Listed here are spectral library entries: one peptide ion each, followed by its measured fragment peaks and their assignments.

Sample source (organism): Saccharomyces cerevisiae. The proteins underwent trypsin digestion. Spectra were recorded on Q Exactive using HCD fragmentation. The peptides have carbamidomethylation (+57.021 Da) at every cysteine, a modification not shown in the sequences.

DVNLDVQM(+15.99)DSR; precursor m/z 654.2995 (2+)
92.017	46	?
92.731	36	?
110.072	58	?
127.087	48	?
129.103	117	?
130.086	70	?
136.076	63	?
147.114	59	?
175.119	85	y1
176.020	115	?
178.053	73	?
183.113	48	?
184.072	54	?
187.108	999	a2
195.112	39	?
199.180	51	?
200.139	349	internal NL-CO
215.103	509	b2
228.135	277	internal NL
229.094	62	?
242.113	53	?
262.151	328	y2
265.172	36	?
294.110	49	?
312.180	39	?
326.131	49	?
329.146	815	b3
343.162	164	internal NLD
365.176	45	?
377.180	87	y3
390.210	59	?
414.235	67	a4
442.230	150	b4
463.589	50	?
524.213	182	y4
537.277	163	?
540.234	56	b5-NH3
547.248	62	y9(2+)
557.253	91	b5
588.273	156	y10-NH3(2+)
618.278	47	?
631.821	58	?
636.316	52	?
650.354	47	?
652.271	318	y5
687.343	140	y6-CH4SO
751.341	430	y6
753.066	44	?
802.368	385	y7-CH4SO
809.433	51	?
848.351	57	y7-H2O
866.368	894	y7
892.459	83	?
915.444	92	?
979.444	297	y8
992.448	56	?
993.509	90	?
1029.487	120	?
1080.537	81	?
1093.488	227	y9
1319.216	55	?
Match confidence: almost certain, 99%

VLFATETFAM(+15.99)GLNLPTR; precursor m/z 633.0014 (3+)
133.065	264	?
136.076	105	?
147.113	63	?
169.095	58	?
173.093	61	internal AT
175.119	138	y1
185.165	695	a2
191.118	94	internal FA-CO
199.181	76	?
200.139	95	?
213.160	397	b2
219.113	83	internal FA
302.151	85	internal FAT-H2O
320.161	93	internal FAT
327.210	64	?
356.192	116	y3-NH3
360.228	128	b3
373.220	703	y3
449.205	78	internal FATE
486.302	313	y4
494.577	71	?
513.768	72	?
532.241	106	?
536.797	97	?
583.309	207	?
591.818	110	?
592.312	178	?
600.345	805	y5
600.822	999	?
675.369	66	?
682.940	71	?
713.424	105	y6
725.873	69	?
750.347	72	?
770.451	784	y7
810.911	101	?
917.484	217	y8
918.473	83	?
924.523	160	y9-CH4SO
988.523	228	y9
1135.596	106	y10
1237.637	88	?
1689.652	80	?
Match confidence: almost certain, 99%

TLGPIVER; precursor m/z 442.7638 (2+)
69.071	26	?
70.066	49	P immonium
72.082	282	V immonium
74.061	39	a1
84.045	76	E-H2O immonium
84.082	106	?
86.097	999	L/I immonium
87.056	52	?
100.113	33	?
101.072	97	?
120.081	27	?
127.087	40	?
129.066	34	?
129.103	303	?
130.087	60	?
143.118	64	?
147.113	167	?
155.082	67	?
169.134	30	?
171.113	67	?
175.119	55	y1
185.165	87	?
187.144	452	a2
196.145	196	?
197.129	227	b2-H2O
209.093	29	?
213.160	65	?
214.155	297	?
215.140	110	b2
224.140	208	?
225.123	43	?
226.119	101	?
242.150	102	?
243.146	26	?
244.129	106	?
261.156	371	?
265.669	26	?
284.198	70	?
285.157	36	?
307.187	74	y5(2+)
310.212	69	internal PIV
322.212	28	?
325.187	30	?
337.223	83	?
338.207	131	?
355.234	37	?
360.225	175	?
403.230	67	y3
409.279	31	?
411.740	30	?
425.263	36	?
431.262	484	?
433.777	669	?
434.774	36	?
436.292	77	?
437.276	50	?
507.330	160	?
516.315	61	y4
530.330	431	?
606.399	54	?
613.366	51	y5
643.415	271	?
670.389	321	y6
721.431	26	?
Match confidence: almost certain, 99%

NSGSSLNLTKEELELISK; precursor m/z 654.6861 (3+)
136.076	323	?
147.113	111	y1
157.061	159	?
159.092	266	?
174.088	293	a2
175.119	138	?
185.165	87	?
199.181	221	?
201.124	93	?
202.083	260	b2
227.176	72	?
234.145	292	y2
242.187	74	?
249.161	74	?
318.161	144	?
347.229	93	y3
385.210	71	?
444.155	95	?
460.313	65	y4
470.297	147	?
498.291	101	?
538.262	139	?
544.815	73	y9(2+)
551.246	74	?
555.389	81	?
558.196	138	?
583.381	141	?
589.359	82	y5
633.673	97	?
635.315	999	?
643.005	103	?
648.678	69	precursor-H2O(3+)
681.282	96	?
689.792	191	?
690.297	229	?
702.440	118	y6
708.903	246	y12(2+)
709.395	147	?
716.281	67	?
744.279	126	?
765.449	76	y13(2+)
801.459	95	?
808.961	232	y14(2+)
821.394	109	?
852.473	109	y15(2+)
867.941	95	?
872.477	69	y16-NH3(2+)
880.987	449	y16(2+)
881.489	543	y16(2+) isotope
916.485	67	?
920.487	86	?
921.482	95	?
924.501	135	y17(2+)
925.001	173	y17(2+) isotope
925.491	104	?
929.498	171	?
929.992	221	?
935.446	100	?
936.440	100	?
958.535	78	?
960.522	156	y8
1088.631	85	y9
1140.574	83	?
1189.686	80	y10
Match confidence: almost certain, 99%